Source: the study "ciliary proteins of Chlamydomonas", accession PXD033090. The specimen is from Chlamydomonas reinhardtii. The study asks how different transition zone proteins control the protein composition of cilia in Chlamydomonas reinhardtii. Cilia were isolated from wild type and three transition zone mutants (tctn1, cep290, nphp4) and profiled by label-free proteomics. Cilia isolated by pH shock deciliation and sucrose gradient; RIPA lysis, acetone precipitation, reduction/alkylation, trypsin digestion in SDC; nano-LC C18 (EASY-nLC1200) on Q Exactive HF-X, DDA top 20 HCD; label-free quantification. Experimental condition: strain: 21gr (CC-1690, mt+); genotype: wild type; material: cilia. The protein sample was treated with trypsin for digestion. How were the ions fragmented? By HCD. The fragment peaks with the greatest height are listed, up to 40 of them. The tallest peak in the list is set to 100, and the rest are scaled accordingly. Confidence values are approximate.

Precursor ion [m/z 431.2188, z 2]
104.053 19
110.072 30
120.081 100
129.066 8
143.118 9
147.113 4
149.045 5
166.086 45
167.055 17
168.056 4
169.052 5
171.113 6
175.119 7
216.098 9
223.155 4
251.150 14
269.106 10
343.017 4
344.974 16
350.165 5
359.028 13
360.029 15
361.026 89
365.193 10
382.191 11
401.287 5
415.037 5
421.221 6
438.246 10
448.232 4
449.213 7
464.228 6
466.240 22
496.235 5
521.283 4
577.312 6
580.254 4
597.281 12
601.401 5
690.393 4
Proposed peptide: TNLHMVF, good, 90%
Elemental formula: C39H60N10O10S | Theoretical neutral mass: 860.4215 Da | Mass error: +1.8 ppm | Explained intensity: 56% | Bond coverage: 4 of 6 | Observed mass: 860.423 Da | Peptide ends: one end was not made by the enzyme | Order taken from the database: T1-N2, L3-H4
Assigned peaks: Imm-M 104.05, Imm-H 110.07, Imm-F 120.08, y(1) 166.09, b(2) 216.10, int. LH-CO 223.16, int. LH 251.15, int. HM 269.11, int. NLH 365.19, int. LHM 382.19, a(4) 438.25, b(4)-H2O 448.23, b(4)-NH3 449.21, b(4) 466.24, int. NLHM 496.24, b(5)-NH3 580.25, b(5) 597.28